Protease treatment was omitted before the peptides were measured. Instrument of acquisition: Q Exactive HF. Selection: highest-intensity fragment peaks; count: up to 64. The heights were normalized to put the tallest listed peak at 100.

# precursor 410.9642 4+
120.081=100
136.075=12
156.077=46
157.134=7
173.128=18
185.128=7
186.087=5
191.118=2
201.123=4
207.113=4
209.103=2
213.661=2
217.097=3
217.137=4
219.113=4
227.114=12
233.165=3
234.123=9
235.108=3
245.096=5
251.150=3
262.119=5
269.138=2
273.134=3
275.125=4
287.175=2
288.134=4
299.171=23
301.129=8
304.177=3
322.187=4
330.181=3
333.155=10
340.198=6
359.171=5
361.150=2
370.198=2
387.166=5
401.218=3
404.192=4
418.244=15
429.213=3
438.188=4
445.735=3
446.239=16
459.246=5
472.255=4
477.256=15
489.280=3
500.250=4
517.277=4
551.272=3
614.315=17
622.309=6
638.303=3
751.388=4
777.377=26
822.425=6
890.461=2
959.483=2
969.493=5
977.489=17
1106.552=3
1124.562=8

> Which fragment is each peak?
immonium F = 120.081, immonium Y = 136.075, y1 = 156.077, a2 = 157.134, int(SI-CO) = 173.128, b2 = 185.128, int(AN) = 186.087, int(FA-CO) = 191.118, int(SI) = 201.123, int(FS-CO) = 207.113, y2-H2O = 209.103, int(FS-H2O) = 217.097, int(FA) = 219.113, y2 = 227.114, int(NF-CO) = 234.123, int(FS) = 235.108, int(HL) = 251.150, int(NF) = 262.119, int(YH-CO) = 273.134, int(HH) = 275.125, b3 = 299.171, int(YH) = 301.129, y3-H2O = 322.187, int(ANF) = 333.155, y3 = 340.198, int(ANFA) = 404.192, a4 = 418.244, b4-NH3 = 429.213, int(YHH) = 438.188, y7^2+ = 445.735, b4 = 446.239, y4-H2O = 459.246, y4 = 477.256, a5 = 489.280, b5-NH3 = 500.250, b5 = 517.277, int(IYHH) = 551.272, y5 = 614.315, y6 = 777.377, y7 = 890.461, y8-H2O = 959.483, y8 = 977.489, y9-H2O = 1106.552, y9 = 1124.562

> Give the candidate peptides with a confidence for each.
1. LANFAFSIYHHLAH, 99%

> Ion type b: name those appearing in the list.
b2, b3, b4 and b5.